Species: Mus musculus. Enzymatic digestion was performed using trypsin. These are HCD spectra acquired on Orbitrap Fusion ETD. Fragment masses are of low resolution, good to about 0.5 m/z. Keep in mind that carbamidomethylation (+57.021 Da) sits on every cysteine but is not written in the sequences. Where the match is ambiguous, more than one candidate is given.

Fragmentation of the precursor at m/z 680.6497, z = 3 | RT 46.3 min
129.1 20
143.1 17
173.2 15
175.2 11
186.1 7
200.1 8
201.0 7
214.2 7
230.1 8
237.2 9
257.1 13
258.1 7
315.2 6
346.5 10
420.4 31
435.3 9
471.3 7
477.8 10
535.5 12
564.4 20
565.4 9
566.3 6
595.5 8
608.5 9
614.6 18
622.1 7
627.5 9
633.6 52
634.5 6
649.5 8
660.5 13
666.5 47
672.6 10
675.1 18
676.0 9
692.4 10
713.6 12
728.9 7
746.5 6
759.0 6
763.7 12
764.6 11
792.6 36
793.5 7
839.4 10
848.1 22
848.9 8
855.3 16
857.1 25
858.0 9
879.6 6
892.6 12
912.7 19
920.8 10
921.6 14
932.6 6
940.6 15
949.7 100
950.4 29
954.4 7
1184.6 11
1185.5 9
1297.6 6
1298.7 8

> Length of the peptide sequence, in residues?
It contains 18 residues.

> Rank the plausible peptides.
[+43.0058]-VGGAEGTKLDDDFKEMER (prob. 85%); else another sequence or form (prob. 15%)

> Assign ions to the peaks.
* 143.1 = b1
* 175.2 = y1
* 200.1 = b2
* 257.1 = b3
* 435.3 = y3
* 564.4 = y4
* 565.4 = y4+i
* 595.5 = y15^3
* 614.6 = y16^3
* 633.6 = y17^3
* 649.5 = y10^2
* 692.4 = y5
* 713.6 = y11^2
* 763.7 = y12^2
* 792.6 = y13^2
* 839.4 = y6
* 848.1 = y14-H2O^2
* 857.1 = y14^2
* 892.6 = y15^2
* 920.8 = y16^2
* 940.6 = y17-H2O^2
* 949.7 = y17^2
* 954.4 = y7
* 1184.6 = y9
* 1185.5 = y9+i
* 1297.6 = y10

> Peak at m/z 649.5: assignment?
m/z 649.5 is due to y10^2, that is, the last 10 residues (LDDDFKEMER), charge 2+.

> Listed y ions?
y1, y3, y4, y5, y6, y7, y9, y10, y11, y12, y13, y14, y15, y16 and y17.

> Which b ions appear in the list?
b1, b2 and b3.

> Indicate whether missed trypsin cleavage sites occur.
Missed sites: 2, after K8 and K14.